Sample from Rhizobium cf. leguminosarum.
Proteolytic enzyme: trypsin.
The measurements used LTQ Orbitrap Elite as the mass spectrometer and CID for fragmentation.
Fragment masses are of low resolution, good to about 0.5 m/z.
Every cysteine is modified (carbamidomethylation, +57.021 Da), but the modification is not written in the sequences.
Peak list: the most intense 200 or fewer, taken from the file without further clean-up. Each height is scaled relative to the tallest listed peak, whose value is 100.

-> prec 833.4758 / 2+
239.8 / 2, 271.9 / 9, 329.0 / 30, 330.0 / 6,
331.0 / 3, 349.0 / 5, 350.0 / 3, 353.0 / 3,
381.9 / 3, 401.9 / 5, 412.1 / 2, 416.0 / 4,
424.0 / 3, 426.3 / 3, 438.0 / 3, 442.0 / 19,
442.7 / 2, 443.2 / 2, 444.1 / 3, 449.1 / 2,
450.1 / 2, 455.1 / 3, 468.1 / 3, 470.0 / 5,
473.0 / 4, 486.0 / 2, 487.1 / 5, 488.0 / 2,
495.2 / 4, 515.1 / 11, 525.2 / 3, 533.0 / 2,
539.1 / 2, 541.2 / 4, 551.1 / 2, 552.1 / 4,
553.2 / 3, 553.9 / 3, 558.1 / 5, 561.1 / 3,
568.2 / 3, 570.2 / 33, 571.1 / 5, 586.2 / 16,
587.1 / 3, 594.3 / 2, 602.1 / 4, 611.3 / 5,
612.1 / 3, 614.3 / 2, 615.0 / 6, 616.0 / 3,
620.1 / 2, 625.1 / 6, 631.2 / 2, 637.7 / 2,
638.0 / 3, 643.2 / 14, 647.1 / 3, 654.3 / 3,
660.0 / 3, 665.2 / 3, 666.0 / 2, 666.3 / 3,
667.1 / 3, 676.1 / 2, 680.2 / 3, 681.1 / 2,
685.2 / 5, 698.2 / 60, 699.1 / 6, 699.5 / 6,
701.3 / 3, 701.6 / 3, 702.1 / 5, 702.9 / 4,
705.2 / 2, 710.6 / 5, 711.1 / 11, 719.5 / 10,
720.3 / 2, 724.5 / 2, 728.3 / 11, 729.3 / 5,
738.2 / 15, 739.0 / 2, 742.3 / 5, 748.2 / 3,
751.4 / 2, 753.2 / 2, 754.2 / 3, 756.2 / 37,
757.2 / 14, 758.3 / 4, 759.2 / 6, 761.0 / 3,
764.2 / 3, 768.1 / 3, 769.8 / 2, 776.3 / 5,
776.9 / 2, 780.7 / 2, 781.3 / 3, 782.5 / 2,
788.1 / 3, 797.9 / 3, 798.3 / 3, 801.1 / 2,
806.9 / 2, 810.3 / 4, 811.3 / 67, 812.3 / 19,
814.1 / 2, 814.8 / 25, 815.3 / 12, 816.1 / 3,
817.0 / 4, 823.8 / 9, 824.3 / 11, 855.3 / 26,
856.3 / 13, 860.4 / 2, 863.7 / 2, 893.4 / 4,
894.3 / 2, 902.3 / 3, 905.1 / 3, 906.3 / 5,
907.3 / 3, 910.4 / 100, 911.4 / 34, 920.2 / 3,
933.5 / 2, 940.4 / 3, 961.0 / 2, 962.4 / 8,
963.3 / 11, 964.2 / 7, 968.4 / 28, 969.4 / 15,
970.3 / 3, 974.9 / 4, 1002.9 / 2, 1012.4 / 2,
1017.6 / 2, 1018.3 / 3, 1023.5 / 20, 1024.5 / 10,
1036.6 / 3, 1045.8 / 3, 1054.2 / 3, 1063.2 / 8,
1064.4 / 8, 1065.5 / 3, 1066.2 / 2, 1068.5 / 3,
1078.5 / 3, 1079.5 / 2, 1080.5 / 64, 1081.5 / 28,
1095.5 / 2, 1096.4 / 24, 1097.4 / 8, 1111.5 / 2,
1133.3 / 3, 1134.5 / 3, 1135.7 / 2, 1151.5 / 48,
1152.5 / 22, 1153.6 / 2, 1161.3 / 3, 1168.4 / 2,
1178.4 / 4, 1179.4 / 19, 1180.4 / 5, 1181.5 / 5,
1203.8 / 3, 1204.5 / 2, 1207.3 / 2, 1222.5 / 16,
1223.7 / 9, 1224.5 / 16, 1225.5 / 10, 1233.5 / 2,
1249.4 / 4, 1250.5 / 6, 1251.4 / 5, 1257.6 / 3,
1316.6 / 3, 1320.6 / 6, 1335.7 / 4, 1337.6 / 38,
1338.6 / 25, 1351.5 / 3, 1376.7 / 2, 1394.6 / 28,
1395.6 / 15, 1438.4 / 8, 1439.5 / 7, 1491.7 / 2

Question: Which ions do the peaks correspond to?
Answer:
mz,ion
910.4,y8+
811.3,y7+
1080.5,y10+
698.2,y6+
1151.5,y11+
1337.6,b13+
756.2,b8+
911.4,y8+ isotope
570.2,y5+
329.0,y3+
968.4,b10+
1394.6,b14+
1081.5,y10+ isotope
855.3,b9+
1338.6,b13+ isotope
1096.4,b11+
1152.5,y11+ isotope
1023.5,y9+
442.0,y4+
812.3,y7+ isotope
586.2,b6+
1222.5,y12+
1224.5,b12+
1395.6,b14+ isotope
969.4,b10+ isotope
738.2,b8-H2O+
643.2,b7+
757.2,b8+ isotope
856.3,b9+ isotope
515.1,b5+
824.3,precursor-H2O++
728.3,a8+
1225.5,b12+ isotope
1024.5,y9+ isotope
1223.7,y12+ isotope
271.9,y2+
1097.4,b11+ isotope
625.1,b7-H2O+
1320.6,b13-NH3+
699.1,y6+ isotope
487.1,a5+
558.1,a6+
571.1,y5+ isotope
416.0,a4+
552.1,y5-H2O+
1335.7,y13+
587.1,b6+ isotope
444.1,b4+
568.2,b6-H2O+
1134.5,y11-NH3+
680.2,y6-H2O+
739.0,b8-H2O+ isotope
1491.7,b15+

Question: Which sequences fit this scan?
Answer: LGCLAAGIVIQQIGPR (confidence 99%)

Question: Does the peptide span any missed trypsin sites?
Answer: No, none.